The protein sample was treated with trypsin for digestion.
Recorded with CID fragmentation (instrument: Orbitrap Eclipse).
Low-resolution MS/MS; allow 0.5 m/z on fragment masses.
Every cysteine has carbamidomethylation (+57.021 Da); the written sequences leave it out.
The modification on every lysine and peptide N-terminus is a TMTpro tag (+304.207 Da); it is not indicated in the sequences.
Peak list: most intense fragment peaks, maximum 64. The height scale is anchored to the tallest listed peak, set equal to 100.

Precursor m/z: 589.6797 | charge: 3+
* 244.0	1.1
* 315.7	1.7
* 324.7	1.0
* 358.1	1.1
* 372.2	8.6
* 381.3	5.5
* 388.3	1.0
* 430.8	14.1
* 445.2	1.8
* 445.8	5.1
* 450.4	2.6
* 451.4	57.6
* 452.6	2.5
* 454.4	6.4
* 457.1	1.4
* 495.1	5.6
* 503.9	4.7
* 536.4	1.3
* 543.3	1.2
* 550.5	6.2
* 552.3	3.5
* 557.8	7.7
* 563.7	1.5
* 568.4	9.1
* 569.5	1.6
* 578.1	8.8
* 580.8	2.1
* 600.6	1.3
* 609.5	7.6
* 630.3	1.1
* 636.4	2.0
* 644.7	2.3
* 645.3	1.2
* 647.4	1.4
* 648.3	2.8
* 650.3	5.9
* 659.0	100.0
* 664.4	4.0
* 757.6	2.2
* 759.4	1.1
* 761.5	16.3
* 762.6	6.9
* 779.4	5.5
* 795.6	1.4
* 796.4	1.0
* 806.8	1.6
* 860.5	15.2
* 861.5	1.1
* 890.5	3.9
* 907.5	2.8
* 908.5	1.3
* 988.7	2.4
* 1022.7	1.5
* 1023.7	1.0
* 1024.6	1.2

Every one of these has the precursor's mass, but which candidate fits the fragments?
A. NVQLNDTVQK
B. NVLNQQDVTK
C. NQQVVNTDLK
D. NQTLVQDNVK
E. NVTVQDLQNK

The answer is D. The matched b and y ions number 4 for A, 4 for B, 1 for C, 11 for D and 2 for E.

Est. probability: 99%
Identified fragments: 430.8 -> b5²⁺ | 451.4 -> y1 | 452.6 -> y1 iso1 | 454.4 -> y5²⁺ | 503.9 -> y6²⁺ | 550.5 -> y2 | 609.5 -> b8²⁺ | 648.3 -> b3 | 659.0 -> b9²⁺ | 664.4 -> y3 | 761.5 -> b4 | 762.6 -> b4 iso1 | 779.4 -> y4 | 860.5 -> b5 | 861.5 -> b5 iso1 | 890.5 -> y5-NH3 | 907.5 -> y5 | 908.5 -> y5 iso1 | 988.7 -> b6